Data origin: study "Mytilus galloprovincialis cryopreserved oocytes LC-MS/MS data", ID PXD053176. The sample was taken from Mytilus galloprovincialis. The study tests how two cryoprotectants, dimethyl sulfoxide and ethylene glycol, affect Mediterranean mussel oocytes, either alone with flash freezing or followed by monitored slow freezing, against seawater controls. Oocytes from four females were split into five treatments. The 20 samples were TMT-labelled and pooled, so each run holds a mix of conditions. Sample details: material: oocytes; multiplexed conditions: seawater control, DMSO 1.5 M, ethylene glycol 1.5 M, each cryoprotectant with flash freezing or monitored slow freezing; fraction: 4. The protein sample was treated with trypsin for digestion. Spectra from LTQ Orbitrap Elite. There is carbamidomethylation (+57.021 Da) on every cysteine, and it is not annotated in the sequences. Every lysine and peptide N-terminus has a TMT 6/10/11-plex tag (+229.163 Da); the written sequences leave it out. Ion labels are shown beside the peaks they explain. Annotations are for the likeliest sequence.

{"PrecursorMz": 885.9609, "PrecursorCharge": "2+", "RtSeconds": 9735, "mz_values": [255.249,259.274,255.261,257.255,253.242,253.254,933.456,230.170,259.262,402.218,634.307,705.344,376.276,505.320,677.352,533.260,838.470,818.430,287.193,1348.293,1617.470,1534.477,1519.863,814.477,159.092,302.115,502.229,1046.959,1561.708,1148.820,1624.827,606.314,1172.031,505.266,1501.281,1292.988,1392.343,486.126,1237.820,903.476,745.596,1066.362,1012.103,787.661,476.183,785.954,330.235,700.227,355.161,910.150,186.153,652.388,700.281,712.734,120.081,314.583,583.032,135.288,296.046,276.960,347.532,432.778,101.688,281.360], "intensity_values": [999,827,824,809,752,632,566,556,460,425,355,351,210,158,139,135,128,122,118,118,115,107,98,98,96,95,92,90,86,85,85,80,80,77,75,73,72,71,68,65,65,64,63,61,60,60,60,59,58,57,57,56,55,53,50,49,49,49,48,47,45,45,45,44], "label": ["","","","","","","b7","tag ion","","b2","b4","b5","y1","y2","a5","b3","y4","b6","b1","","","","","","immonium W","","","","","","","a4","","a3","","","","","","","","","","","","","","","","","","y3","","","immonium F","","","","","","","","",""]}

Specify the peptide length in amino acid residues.
A total of 11 residues.

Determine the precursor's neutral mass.
1769.907 Da, calculated as (m/z − 1.00728) × 2.

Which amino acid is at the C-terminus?
Residue: lysine (K).

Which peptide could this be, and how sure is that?
GDMTAIDWFEK
Confidence: confident

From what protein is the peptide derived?
Granulins domain-containing protein (MGAL_10B073416, A0A8B6EV71), residues 1009 to 1019.

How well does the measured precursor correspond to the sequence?
Error +0.5 ppm vs. calculated m/z 885.9605.

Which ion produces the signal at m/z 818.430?
Identity of m/z 818.430: b6 - the first 6 residues (GDMTAI), charge 1+.

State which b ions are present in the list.
b1, b2, b3, b4, b5, b6 and b7.